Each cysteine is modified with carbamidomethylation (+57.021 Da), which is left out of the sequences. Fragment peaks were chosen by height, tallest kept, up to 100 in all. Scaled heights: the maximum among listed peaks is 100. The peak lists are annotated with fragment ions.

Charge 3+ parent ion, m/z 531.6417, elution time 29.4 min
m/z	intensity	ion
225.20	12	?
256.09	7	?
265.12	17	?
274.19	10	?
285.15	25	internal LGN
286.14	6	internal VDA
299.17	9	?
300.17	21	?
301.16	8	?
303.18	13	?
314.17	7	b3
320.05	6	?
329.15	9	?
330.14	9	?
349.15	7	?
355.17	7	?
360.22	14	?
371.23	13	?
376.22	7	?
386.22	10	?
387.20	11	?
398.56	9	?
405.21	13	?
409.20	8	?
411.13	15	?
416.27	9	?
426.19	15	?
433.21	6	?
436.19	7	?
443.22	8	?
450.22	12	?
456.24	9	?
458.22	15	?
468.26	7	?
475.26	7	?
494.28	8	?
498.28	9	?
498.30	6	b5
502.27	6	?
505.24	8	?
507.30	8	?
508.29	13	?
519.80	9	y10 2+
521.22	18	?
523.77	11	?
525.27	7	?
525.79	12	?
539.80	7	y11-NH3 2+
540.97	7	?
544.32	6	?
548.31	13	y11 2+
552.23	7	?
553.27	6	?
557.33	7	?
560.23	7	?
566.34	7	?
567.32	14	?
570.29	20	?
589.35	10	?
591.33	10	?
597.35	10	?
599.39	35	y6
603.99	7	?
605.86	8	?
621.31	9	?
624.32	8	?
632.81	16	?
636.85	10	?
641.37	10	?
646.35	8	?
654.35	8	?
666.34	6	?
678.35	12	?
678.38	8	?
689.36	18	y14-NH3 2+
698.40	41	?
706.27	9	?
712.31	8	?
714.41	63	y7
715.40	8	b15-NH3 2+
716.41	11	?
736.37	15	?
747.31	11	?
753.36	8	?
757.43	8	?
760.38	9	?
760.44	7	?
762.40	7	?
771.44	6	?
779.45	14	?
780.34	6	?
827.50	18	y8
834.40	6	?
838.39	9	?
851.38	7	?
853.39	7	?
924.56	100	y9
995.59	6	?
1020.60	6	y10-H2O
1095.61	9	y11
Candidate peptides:
1) VVDALGNPIDGKGPIK - highly likely
Modified residues: none
Chemical formula: C71H121N19O22
Calculated monoisotopic mass: 1591.8934 Da
Mass error: +6.2 ppm
Intensity explained: 28%
Source protein: ATP synthase subunit alpha (atpA, Q57B86)
Location: 107-122
Taxon: Brucella abortus

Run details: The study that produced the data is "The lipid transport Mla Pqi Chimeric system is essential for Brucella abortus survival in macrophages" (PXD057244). Taxon: Brucella abortus. Conditions of this sample: material: cell lysate; extract: Strep-tag affinity pull-down of MpcA (MagStrep XT beads). The protease here was trypsin. Recorded on timsTOF Pro.